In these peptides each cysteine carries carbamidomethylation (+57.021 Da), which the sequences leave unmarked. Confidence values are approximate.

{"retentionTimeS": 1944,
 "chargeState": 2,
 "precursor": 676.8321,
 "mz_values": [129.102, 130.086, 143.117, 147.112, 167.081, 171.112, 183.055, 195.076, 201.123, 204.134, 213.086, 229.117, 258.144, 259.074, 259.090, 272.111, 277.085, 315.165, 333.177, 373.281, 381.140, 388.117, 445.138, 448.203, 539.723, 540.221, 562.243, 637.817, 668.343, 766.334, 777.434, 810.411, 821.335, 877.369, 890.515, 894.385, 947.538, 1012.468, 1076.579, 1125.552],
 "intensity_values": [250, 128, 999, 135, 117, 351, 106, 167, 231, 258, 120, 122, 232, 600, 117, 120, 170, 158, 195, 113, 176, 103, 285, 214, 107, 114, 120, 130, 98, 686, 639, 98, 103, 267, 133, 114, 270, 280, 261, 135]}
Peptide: EM(ox)EGITSSEIIK
Certainty: confident
Competing matches: none found
Precursor error: -3.3 ppm; Matched intensity: 36%; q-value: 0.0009; Source protein: ATPase associated with various cellular activities, AAA_3 (Fjoh_2229, A5FHS1); Location: 316-327; Stretches of unproven order: E1-M2, T6-E9
Peak assignments: y1-H2O at 129.102; y1-NH3 at 130.086; y1 at 147.112; b2-CH4SO at 213.086; b2-H2O at 259.074; b2 at 277.085; y3 at 373.281; b3-H2O at 388.117; b4-H2O at 445.138; y7 at 777.434; y8 at 890.515; y9 at 947.538; y10 at 1076.579

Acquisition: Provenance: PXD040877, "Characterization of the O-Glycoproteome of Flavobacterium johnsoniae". The origin of the sample is Flavobacterium johnsoniae UW101. Recorded for this sample: strain: UW101; extract: SDS-PAGE gel bands, trypsin digest. Protease used: trypsin. The data come from Orbitrap Fusion Lumos.